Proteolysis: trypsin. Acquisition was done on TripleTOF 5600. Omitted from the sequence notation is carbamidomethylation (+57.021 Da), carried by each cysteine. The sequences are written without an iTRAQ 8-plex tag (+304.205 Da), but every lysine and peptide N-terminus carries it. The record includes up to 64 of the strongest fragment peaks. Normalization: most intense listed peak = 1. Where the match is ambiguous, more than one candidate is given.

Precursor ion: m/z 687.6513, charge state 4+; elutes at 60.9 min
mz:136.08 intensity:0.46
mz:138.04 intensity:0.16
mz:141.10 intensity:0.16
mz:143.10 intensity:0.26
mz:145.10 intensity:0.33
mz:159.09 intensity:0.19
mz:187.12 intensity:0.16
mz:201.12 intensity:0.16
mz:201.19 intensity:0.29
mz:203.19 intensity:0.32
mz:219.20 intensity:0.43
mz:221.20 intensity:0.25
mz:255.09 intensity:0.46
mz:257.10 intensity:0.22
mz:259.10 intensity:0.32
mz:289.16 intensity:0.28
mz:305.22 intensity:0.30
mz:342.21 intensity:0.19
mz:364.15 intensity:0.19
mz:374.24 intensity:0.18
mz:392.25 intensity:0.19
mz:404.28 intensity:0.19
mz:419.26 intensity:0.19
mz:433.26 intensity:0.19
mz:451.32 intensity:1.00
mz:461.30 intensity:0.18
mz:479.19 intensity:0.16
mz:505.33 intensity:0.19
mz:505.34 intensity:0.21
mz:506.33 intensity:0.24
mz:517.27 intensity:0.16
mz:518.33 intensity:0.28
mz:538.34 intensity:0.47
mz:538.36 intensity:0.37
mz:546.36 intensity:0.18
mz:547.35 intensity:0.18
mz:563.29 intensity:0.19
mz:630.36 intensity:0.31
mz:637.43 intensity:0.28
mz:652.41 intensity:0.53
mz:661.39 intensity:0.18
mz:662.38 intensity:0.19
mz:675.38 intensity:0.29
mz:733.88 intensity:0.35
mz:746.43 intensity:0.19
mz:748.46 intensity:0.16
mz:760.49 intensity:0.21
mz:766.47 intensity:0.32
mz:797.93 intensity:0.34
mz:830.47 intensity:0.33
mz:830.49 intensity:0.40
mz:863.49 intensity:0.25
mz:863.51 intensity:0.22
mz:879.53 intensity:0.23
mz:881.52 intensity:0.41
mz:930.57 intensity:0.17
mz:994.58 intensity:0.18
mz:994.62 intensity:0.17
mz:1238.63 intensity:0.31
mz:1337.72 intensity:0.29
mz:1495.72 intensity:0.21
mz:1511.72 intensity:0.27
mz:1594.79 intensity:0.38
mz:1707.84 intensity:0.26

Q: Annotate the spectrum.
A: 451.32 = y1, 538.34 = y2, 637.43 = y3, 766.47 = y4, 879.53 = y5, 392.25 = b1, 505.33 = b2, 881.52 = b5, 994.58 = b6, 748.46 = y4-H2O, 863.49 = b5-H2O, 364.15 = internal YAE

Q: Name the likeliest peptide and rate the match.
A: SLFQTLYAEELGLVIEVSK
Estimated probability: 0.99